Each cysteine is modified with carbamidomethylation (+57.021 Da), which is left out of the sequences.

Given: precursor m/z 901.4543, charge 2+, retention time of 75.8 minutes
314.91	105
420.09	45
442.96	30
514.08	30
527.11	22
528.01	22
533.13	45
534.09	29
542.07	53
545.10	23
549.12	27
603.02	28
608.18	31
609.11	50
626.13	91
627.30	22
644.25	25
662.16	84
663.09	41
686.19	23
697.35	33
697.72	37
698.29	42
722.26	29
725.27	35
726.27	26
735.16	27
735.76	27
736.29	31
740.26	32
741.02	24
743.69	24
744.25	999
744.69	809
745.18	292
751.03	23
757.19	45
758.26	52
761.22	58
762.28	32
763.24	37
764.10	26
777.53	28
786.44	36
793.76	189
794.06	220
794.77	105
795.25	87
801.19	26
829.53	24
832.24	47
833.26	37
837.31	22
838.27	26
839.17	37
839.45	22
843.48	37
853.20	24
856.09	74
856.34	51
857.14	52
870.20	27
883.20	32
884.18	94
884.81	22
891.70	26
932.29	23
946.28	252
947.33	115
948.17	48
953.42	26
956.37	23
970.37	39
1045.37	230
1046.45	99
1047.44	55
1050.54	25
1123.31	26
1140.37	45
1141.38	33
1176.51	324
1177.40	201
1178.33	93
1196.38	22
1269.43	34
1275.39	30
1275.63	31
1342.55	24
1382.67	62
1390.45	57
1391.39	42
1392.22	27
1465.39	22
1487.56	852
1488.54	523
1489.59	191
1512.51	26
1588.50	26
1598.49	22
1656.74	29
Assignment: TNVPDVMVNAVEIEGSK (prob. 99%)
PTMs: none | Chemical formula: C76H128N20O28S | Calculated mass: 1800.8928 Da | Intensity explained: 57% | Bonds covered: 12 of 16 | From protein: LysM peptidoglycan-binding domain-containing protein (HLI17_06355, A0A7Y2R2F7) | Protein positions: 357-373 | Neutral mass: 1800.894 Da | Stretches of unproven order: T1-N2, E14-K17
Assignments:
314.91	b3
420.09	y4
527.11	b5
533.13	y5
608.18	b6-H2O
609.11	b6-NH3
626.13	b6
627.30	b6 13C
644.25	y6-H2O
662.16	y6
663.09	y6 13C
740.26	b7-NH3
744.69	y14^2
757.19	b7
761.22	y7
762.28	y7 13C
794.06	y15^2
832.24	y8
838.27	b8-H2O
839.17	b8-NH3
856.34	b8
946.28	y9
947.33	y9 13C
970.37	b9
1045.37	y10
1046.45	y10 13C
1123.31	b11-NH3
1140.37	b11
1141.38	b11 13C
1176.51	y11
1177.40	y11 13C
1269.43	b12
1275.39	y12
1382.67	b13
1390.45	y13
1391.39	y13 13C
1487.56	y14
1488.54	y14 13C

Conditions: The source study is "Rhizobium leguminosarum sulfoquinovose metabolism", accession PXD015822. The sample was prepared from Rhizobium cf. leguminosarum. The digestion used trypsin. Instrument used: LTQ Orbitrap Elite. Fragmentation used: CID. Fragment masses are of low resolution, good to about 0.5 m/z.